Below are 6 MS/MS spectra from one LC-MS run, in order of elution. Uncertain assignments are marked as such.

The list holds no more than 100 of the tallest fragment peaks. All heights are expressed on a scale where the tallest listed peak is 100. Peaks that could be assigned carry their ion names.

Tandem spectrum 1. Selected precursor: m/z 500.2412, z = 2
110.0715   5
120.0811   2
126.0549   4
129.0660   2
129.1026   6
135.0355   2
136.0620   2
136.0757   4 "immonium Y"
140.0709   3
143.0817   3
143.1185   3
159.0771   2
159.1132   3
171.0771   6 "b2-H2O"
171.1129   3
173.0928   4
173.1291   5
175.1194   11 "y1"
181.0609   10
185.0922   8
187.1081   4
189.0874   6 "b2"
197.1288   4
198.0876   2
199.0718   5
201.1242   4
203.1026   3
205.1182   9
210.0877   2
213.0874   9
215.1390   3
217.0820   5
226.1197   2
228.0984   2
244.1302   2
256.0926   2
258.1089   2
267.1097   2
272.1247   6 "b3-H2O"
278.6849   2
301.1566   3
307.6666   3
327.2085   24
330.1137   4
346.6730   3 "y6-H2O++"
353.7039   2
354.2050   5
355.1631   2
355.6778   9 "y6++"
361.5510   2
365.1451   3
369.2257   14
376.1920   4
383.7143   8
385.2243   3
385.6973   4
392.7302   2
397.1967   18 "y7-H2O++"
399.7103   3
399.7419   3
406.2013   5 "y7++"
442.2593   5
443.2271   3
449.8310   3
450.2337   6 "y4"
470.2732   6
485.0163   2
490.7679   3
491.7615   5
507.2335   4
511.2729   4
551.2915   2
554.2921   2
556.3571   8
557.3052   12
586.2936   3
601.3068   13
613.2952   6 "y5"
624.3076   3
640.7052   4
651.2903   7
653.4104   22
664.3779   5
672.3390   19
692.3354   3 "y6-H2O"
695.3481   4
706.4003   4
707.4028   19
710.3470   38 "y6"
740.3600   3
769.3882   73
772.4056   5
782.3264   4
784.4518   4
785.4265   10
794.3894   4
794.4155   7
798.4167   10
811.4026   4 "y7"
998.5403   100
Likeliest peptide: TSTPYSTSR
Confidence: 0.95

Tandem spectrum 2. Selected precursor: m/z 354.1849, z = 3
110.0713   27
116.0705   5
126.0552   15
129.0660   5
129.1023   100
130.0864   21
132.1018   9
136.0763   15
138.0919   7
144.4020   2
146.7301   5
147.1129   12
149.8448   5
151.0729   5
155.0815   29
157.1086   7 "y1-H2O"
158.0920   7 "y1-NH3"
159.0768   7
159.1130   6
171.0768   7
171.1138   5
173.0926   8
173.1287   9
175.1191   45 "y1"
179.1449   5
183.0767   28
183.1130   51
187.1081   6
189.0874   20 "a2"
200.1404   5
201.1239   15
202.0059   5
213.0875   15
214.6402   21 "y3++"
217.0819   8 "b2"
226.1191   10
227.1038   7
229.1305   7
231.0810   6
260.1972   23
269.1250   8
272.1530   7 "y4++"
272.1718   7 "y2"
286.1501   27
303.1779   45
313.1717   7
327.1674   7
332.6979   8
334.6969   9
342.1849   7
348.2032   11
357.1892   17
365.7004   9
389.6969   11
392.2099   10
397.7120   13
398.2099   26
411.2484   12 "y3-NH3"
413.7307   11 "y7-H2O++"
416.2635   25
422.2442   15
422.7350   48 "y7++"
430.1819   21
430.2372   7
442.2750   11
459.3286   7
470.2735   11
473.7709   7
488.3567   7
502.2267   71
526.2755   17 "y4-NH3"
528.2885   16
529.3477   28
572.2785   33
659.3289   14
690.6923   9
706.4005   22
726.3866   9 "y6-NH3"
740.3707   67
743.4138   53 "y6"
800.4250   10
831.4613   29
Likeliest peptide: DTTSLDRPR
Confidence: 0.98

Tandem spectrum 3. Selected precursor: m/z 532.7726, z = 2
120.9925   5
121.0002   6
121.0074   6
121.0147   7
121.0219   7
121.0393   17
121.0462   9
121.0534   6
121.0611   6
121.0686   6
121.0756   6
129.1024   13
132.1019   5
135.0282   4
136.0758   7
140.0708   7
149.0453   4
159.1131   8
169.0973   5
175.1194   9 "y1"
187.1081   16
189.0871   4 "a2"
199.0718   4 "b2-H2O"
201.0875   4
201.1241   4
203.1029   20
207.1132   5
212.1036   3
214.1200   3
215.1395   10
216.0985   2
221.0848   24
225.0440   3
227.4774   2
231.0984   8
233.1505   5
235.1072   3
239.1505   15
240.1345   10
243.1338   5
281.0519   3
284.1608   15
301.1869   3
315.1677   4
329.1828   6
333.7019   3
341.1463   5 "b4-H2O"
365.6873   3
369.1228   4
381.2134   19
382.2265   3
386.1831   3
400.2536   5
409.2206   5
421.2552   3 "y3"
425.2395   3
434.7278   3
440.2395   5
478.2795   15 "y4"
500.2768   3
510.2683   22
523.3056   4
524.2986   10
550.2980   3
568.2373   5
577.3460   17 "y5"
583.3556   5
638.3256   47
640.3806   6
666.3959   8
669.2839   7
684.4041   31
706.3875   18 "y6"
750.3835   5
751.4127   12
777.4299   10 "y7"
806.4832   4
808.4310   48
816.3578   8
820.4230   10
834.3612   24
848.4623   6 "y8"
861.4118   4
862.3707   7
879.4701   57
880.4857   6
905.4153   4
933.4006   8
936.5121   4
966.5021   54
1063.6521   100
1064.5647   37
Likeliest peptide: ESAAEVGFVR
Confidence: 0.90
Probably co-isolated: VSAGIQTSFR (2+), giving b2 187.11, b4 315.17, y3 409.22, y4 510.27, y5 638.33, y6 751.41, y7 808.43, y8 879.47, y9 966.50

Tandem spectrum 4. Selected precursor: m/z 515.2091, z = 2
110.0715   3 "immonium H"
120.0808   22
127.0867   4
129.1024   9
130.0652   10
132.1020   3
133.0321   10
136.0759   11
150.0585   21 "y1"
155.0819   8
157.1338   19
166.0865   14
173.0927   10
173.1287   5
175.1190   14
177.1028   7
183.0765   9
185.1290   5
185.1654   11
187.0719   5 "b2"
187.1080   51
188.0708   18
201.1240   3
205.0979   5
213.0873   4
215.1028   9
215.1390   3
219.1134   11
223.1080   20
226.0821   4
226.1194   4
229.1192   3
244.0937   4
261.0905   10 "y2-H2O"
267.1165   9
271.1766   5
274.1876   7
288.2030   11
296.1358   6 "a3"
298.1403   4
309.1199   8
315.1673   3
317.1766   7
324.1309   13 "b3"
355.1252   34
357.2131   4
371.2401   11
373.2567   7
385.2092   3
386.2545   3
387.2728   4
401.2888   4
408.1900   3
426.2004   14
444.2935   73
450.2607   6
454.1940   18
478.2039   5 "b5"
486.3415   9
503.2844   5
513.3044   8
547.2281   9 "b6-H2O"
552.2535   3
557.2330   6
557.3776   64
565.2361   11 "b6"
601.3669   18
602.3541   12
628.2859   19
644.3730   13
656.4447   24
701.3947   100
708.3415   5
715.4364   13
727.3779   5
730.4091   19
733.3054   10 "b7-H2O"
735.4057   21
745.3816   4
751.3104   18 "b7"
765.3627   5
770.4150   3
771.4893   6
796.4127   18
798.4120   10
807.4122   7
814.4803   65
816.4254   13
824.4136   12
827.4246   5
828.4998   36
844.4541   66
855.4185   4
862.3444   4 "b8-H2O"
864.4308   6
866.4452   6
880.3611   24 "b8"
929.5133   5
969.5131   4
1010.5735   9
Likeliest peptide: (ac)-SGHPGSWEM
Confidence: 0.90
Probably co-isolated: DVIGNEILR (2+), giving y1 175.12, b2 215.10, y2 288.20, b4 385.21, y3 401.29, y5 644.37, y6 701.39, y7 814.48

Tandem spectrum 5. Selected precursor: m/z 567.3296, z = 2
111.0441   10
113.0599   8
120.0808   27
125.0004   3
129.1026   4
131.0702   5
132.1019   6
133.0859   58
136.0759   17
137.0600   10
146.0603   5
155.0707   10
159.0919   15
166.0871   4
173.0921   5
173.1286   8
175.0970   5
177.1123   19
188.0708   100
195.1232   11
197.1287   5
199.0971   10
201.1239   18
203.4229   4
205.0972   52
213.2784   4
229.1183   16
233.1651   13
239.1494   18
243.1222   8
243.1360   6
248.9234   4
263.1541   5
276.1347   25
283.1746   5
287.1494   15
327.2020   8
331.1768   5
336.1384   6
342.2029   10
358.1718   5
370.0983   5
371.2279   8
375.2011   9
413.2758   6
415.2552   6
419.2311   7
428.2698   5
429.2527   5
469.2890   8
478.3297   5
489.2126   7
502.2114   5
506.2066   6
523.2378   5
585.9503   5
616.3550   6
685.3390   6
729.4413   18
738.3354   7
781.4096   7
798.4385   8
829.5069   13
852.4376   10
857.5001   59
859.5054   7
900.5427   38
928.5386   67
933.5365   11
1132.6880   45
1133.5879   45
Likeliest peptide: no peptide assigned

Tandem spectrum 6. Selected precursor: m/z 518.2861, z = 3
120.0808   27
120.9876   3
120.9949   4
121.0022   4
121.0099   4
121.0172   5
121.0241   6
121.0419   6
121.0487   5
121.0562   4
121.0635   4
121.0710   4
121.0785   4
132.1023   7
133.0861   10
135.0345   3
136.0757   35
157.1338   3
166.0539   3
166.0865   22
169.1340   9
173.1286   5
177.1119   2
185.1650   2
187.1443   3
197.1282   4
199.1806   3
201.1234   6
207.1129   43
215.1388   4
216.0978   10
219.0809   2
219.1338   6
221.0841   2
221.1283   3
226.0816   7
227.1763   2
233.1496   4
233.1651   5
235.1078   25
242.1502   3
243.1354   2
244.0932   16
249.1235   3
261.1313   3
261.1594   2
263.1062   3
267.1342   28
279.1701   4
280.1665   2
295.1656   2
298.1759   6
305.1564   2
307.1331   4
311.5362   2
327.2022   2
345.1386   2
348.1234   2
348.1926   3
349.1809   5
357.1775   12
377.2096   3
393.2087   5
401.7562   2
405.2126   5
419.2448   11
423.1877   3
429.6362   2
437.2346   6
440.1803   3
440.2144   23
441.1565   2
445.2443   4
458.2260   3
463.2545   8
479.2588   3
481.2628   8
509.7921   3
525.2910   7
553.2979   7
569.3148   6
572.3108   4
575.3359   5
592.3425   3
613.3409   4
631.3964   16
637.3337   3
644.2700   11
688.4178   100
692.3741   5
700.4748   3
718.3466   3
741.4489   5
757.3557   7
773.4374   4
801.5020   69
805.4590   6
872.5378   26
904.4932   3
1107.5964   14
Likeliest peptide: unknown

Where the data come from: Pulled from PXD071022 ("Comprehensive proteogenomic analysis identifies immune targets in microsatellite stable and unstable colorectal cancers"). Organism: Homo sapiens. The sample: material: primary tumor tissue (colon); clinical group: colorectal adenocarcinoma; extract: HLA class I peptides (W6/32 immunoprecipitation). Data were acquired on peptides that had not been treated with a protease. Instrument = Orbitrap Ascend.